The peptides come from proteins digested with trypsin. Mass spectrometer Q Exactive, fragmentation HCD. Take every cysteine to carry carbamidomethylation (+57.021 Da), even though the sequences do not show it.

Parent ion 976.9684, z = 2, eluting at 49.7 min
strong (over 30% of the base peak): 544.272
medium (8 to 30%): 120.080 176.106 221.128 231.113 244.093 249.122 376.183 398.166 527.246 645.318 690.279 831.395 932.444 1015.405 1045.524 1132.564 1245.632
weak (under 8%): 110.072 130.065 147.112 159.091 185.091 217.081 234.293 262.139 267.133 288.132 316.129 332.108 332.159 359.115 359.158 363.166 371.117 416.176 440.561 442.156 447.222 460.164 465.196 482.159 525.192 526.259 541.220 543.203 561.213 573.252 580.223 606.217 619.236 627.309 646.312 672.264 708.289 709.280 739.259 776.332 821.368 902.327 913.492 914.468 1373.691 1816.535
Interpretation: FTTDDGAISLTWTPANDK
Posterior probability: 99%
Monoisotopic mass: 1951.9163 Da; Precursor error: +3.0 ppm; Explained intensity: 73%; Cleavages seen: 14 of 17; Measured neutral mass: 1951.922 Da
Interpreted peaks:
120.080: immonium F
147.112: y1
159.091: immonium W
217.081: TD internal
221.128: a2
231.113: b2-H2O
244.093: DGA internal
249.122: b2
262.139: y2
288.132: TW internal
332.108: TDD internal
332.159: b3-H2O
359.158: y3-NH3
376.183: y3
398.166: PAND internal
447.222: y4
465.196: b4
526.259: y5-H2O
527.246: y5-NH3
544.272: y5
580.223: b5
619.236: b6-H2O
627.309: y6-H2O
645.318: y6
690.279: b7-H2O
708.289: b7
821.368: b8
831.395: y7
932.444: y8
1045.524: y9
1132.564: y10
1245.632: y11
1373.691: y13